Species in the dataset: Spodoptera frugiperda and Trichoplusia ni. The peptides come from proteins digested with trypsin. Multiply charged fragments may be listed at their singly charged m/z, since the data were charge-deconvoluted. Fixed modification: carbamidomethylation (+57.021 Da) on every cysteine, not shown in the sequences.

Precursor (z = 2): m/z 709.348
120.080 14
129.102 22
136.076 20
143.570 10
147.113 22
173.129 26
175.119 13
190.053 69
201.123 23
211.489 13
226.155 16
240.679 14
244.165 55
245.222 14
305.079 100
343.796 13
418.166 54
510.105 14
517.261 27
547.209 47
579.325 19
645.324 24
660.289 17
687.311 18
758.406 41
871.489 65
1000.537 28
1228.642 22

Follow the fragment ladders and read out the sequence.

The 2+ precursor at m/z 709.348 corresponds to a neutral mass of 1416.681 Da.

y series (read from the C-terminus; start 19.018, water plus a proton):
y1 147.113: +128.095 = K
y2 244.165: +97.052 = P
y? 517.261: +273.096 = a mass that would fit C(+57.02) + L/I, or S + W
y? 645.324: +128.063 = Q
y? 758.406: +113.082 = L/I
y? 871.489: +113.083 = L/I
y? 1000.537: +129.048 = E
y? 1228.642: +228.105 = a mass that would fit D + L/I, or E + V, or M + P, or N + N
The whole peptide (MH+) lies 189.05 above the last y ion, matching M(+15.99) with the terminal +42.01

Starting from a proton (1.007), the b series reads from the N-terminus:
b1 190.053: +189.046 = M(+15.99) with the terminal +42.01
b2 305.079: +115.026 = D
b3 418.166: +113.087 = L/I
b4 547.209: +129.043 = E
b5 660.289: +113.080 = L/I

From these steps alone: [+42.0106]-M[+15.9949]DLELLQ<273.096>PK. L = Leu or Ile.

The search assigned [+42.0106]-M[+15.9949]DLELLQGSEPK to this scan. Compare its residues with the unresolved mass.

273.096 = GSE (calculated 273.096)
Total: 1416.681 Da calculated, 1416.681 Da from the precursor.

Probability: 99%
Peaks accounted for: 129.102 -> y1-H2O, 147.113 -> y1, 190.053 -> b1, 226.155 -> y2-H2O, 244.165 -> y2, 305.079 -> b2, 418.166 -> b3, 517.261 -> y5, 547.209 -> b4, 645.324 -> y6, 660.289 -> b5, 758.406 -> y7, 871.489 -> y8, 1000.537 -> y9, 1228.642 -> y11